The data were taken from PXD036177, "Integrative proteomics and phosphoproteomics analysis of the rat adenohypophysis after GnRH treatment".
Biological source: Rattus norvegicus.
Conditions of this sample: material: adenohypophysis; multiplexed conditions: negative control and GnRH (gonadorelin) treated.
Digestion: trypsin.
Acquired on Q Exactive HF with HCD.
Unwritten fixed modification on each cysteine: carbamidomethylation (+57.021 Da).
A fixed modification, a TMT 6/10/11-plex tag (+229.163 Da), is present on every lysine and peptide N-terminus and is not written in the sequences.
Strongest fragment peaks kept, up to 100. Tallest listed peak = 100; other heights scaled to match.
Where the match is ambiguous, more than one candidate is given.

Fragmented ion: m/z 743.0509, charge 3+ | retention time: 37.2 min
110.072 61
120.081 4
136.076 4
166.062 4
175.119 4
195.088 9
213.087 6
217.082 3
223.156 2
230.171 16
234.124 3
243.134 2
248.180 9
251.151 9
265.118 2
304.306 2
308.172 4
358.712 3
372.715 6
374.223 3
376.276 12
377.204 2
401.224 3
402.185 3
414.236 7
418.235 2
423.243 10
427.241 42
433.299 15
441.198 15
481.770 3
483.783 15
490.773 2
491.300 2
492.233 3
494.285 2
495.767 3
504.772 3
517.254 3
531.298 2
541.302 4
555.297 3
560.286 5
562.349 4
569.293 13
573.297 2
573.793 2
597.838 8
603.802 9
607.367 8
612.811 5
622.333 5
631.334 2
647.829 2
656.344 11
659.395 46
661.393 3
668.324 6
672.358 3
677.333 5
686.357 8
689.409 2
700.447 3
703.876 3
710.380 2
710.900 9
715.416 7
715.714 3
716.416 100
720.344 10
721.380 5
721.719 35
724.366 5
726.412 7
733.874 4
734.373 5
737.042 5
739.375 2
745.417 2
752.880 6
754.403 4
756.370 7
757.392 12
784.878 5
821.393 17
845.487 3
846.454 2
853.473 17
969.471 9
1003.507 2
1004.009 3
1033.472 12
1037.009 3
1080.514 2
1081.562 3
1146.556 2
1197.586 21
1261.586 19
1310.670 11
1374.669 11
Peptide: M(ox)DIDTPDIDIHGPEGK
Confidence in the match: 0.99
Could also be: none in contention
PTMs: oxidation on M1
Chemical formula: C90[13C]8H157N21[15N]2O33S
Theoretical neutral mass: 2226.1244 Da
Matched intensity: 70%
Backbone bonds with an ion: 12 of 15
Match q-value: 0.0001
Organism: Rattus norvegicus
Ion assignments:
* 110.07 = immonium H
* 195.09 = internal-HG
* 213.09 = internal-PD
* 217.08 = internal-DT
* 223.16 = internal-IH-CO
* 230.17 = tag ion
* 251.15 = internal-IH
* 308.17 = internal-IHG
* 358.71 = y5++
* 376.28 = y1
* 377.20 = b1
* 418.24 = y6-H2O++
* 427.24 = y6++
* 433.30 = y2
* 441.20 = internal-PDID
* 483.78 = y7++
* 492.23 = b2
* 541.30 = y8++
* 597.84 = y9++
* 656.34 = b4-CH4SO
* 659.40 = y4
* 703.88 = y11++
* 716.42 = y5
* 720.34 = b4
* 721.72 = parent-CH4SO+++
* 737.04 = parent-H2O+++
* 754.40 = y12++
* 756.37 = b11++
* 757.39 = b5-CH4SO
* 784.88 = b12++
* 821.39 = b5
* 853.47 = y6
* 969.47 = b7-CH4SO
* 1033.47 = b7
* 1146.56 = b8
* 1197.59 = b9-CH4SO
* 1261.59 = b9
* 1310.67 = b10-CH4SO
* 1374.67 = b10